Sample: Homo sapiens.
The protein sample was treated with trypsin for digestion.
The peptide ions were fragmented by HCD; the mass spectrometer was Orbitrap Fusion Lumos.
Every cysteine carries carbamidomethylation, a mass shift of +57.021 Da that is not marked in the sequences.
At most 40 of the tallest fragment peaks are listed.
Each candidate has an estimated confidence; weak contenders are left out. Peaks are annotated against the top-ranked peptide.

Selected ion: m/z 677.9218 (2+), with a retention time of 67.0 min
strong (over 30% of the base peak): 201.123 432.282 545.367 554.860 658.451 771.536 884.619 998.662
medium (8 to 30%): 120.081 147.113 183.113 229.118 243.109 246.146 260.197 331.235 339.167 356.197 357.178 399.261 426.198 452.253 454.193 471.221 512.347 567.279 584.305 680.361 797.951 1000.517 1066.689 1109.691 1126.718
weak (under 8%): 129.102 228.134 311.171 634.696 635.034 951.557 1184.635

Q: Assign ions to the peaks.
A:
* 129.102 = y1-H2O
* 147.113 = y1
* 201.123 = a2
* 228.134 = internal-NL
* 229.118 = b2
* 243.109 = internal-QN
* 260.197 = y2
* 331.235 = y3
* 339.167 = b3-H2O
* 357.178 = b3
* 399.261 = internal-ILTA
* 432.282 = y4
* 454.193 = b4-NH3
* 471.221 = b4
* 545.367 = y5
* 554.860 = y10-H2O++
* 567.279 = b5-NH3
* 584.305 = b5
* 658.451 = y6
* 680.361 = b6-NH3
* 771.536 = y7
* 884.619 = y8
* 998.662 = y9
* 1109.691 = y10-NH3
* 1126.718 = y10

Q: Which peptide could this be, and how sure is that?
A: N[Deamidated]LQNLLILTAIK (fairly confident)

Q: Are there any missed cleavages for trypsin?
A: None.

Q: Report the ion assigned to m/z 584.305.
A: m/z 584.305 is assigned as b5, that is, the first 5 residues (NLQNL), charge 1+.